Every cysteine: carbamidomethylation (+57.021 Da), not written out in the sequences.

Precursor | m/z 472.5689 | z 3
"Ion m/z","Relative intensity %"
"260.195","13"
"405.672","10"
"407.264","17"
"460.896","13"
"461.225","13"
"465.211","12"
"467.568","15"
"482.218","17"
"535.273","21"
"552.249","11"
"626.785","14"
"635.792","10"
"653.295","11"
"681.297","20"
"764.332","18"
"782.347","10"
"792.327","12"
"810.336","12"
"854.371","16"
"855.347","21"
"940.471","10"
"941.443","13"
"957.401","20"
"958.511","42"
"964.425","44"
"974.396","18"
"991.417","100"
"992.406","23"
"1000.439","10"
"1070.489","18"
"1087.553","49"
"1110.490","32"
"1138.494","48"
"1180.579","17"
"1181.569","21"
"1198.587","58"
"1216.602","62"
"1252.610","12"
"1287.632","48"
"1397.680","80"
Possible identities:
#1 QAEEEREHFLK (99%)
Mods: none
Precursor mass error: +0.5 ppm
Cleavages seen: 6 of 10
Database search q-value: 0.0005
Organism: Flavobacterium johnsoniae
Order not shown by the fragments: E5-H8, L10-K11
Fragment ions:
  260.195 y2
  407.264 y3
  535.273 y8-H2O++
  552.249 int. EREH
  626.785 b10-NH3++
  854.371 b7-H2O
  855.347 b7-NH3
  958.511 y7
  991.417 b8-H2O
  992.406 b8-NH3
  1087.553 y8
  1138.494 b9-H2O
  1198.587 y9-H2O
  1216.602 y9
  1287.632 y10

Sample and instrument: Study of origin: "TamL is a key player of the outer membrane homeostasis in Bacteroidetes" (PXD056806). Sample origin: Flavobacterium johnsoniae. Enzymatic digestion was performed using trypsin. The data come from timsTOF Pro.